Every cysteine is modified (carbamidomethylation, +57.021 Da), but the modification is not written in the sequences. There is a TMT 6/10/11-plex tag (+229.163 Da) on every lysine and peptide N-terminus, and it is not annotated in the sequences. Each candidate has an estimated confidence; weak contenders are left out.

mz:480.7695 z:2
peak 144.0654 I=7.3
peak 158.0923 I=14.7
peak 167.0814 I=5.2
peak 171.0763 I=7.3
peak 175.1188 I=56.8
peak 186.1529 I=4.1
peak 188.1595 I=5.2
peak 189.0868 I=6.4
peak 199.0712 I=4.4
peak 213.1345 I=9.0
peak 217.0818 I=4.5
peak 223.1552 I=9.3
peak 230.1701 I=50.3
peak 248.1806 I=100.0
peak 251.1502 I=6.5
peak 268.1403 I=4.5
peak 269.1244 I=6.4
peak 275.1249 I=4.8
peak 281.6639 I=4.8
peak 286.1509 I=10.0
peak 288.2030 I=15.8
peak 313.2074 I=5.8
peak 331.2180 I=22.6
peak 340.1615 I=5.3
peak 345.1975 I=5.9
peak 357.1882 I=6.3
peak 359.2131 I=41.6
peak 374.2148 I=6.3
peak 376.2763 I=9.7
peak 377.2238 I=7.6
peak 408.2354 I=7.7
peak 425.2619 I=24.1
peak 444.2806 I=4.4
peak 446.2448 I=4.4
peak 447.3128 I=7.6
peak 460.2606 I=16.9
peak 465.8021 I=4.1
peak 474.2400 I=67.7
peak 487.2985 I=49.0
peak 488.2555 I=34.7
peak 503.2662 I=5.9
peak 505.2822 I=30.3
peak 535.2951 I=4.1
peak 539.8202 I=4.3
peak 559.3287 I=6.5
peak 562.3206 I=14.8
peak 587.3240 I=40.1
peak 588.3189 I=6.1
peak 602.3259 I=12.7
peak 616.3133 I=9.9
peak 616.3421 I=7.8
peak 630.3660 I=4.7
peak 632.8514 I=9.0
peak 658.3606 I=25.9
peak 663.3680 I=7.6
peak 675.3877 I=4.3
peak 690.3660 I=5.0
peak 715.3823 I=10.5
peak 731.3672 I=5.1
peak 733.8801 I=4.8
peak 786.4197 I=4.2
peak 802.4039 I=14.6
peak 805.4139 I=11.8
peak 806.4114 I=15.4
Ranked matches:
- DEIAGAR [firm]
Modifications: only the fixed ones | Formula: C37[13C]4H70N11[15N]O14 | Calculated mass: 959.5239 Da | Intensity explained: 40% | Bond coverage: 6 of 6 | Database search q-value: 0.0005 | Species: Rattus norvegicus | Neutral mass: 959.524 Da | Residues whose order the peaks leave open: none
Annotated peaks:
* 158.0923 = y1-NH3
* 175.1188 = y1
* 230.1701 = whole tag
* 286.1509 = y3-NH3
* 345.1975 = b1
* 357.1882 = y4-NH3
* 374.2148 = y4
* 446.2448 = a2
* 474.2400 = b2
* 487.2985 = y5
* 559.3287 = a3
* 587.3240 = b3
* 616.3421 = y6
* 630.3660 = a4
* 658.3606 = b4
* 715.3823 = b5
* 786.4197 = b6

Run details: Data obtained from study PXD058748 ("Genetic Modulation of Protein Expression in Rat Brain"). Organism(s): Rattus norvegicus. Sample conditions: material: whole brain. Digestion of the proteins employed trypsin. MS/MS on Orbitrap Fusion, fragmentation by HCD.